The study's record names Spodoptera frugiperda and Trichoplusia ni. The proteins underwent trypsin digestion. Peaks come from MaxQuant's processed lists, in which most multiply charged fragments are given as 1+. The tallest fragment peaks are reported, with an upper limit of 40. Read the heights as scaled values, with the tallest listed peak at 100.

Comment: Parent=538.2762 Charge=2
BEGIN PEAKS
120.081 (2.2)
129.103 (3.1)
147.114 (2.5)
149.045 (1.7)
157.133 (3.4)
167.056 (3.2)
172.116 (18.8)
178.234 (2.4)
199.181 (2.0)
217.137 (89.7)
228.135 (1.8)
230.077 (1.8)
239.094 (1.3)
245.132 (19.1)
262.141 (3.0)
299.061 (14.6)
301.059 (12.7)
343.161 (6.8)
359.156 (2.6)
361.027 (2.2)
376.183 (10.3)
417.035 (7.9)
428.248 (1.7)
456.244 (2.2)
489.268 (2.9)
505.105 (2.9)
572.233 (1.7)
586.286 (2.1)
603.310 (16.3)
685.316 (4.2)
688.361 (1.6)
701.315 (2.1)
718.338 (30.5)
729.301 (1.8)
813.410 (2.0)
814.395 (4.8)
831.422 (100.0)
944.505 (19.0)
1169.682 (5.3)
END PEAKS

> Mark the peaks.
y1 at 147.11; y2 at 262.14; y3 at 376.18; y4 at 489.27; y5 at 603.31; y6 at 718.34; y7 at 831.42; y8 at 944.51; b2 at 245.13; y1-H2O at 129.10; y3-NH3 at 359.16; y5-NH3 at 586.29; y6-NH3 at 701.32; y7-H2O at 813.41; y7-NH3 at 814.40; a2 at 217.14; NL internal at 228.14; DN internal at 230.08; LDN internal at 343.16; ILDN internal at 456.24

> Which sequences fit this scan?
MILDNLNDK
Confidence in the match: 99%
Lower-ranked matches: none close